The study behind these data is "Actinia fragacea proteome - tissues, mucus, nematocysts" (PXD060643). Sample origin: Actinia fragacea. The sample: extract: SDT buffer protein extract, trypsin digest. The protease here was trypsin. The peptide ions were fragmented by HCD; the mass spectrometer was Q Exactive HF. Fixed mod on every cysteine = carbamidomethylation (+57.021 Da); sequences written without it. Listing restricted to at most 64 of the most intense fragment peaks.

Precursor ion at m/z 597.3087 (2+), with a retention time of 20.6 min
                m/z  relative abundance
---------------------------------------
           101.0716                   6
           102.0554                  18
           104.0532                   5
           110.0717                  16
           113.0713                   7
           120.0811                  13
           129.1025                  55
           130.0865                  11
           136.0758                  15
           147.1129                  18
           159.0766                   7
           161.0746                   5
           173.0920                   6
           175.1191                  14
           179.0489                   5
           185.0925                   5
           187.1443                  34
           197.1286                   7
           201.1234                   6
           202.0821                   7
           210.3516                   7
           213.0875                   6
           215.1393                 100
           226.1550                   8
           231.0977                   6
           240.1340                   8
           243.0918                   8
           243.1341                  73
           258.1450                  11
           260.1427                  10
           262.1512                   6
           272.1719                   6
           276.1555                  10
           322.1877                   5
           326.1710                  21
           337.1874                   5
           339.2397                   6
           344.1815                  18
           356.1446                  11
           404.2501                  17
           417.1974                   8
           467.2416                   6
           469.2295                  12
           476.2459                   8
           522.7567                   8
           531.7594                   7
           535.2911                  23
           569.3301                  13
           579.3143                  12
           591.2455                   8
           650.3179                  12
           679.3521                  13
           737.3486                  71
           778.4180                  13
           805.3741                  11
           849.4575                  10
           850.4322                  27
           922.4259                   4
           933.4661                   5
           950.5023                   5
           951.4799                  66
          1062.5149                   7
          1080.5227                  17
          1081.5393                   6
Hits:
1. LETLSDMKEK (99%)
Mass error: +1.6 ppm; Intensity explained: 66%; Protein match: Rootletin-like isoform X1 (LOC116290534, A0A6P8HCS5); Residues: 433-442; Order taken from the database: none
Peak annotations:
immonium E: 102.0554
immonium M: 104.0532
y1-H2O: 129.1025
y1-NH3: 130.0865
y1: 147.1129
int LS: 201.1234
int ET-H2O: 213.0875
a2: 215.1393
int ET: 231.0977
b2: 243.1341
y2-H2O: 258.1450
int MK: 260.1427
y2: 276.1555
b3-H2O: 326.1710
b3: 344.1815
y3: 404.2501
int TLSD: 417.1974
y8-H2O(2+): 467.2416
y8(2+): 476.2459
y9-H2O(2+): 531.7594
y4: 535.2911
y5: 650.3179
y6: 737.3486
y7: 850.4322
y8-H2O: 933.4661
y8: 951.4799
y9-H2O: 1062.5149
y9: 1080.5227
Further peaks fit a co-eluting peptide: TGSTAVQQTFR, charge 2, m/z 598.31; its peaks: b2 159.0766, y1 175.1191, y2 322.1877, y5 679.3521, y6 778.4180, y7 849.4575, y8 950.5023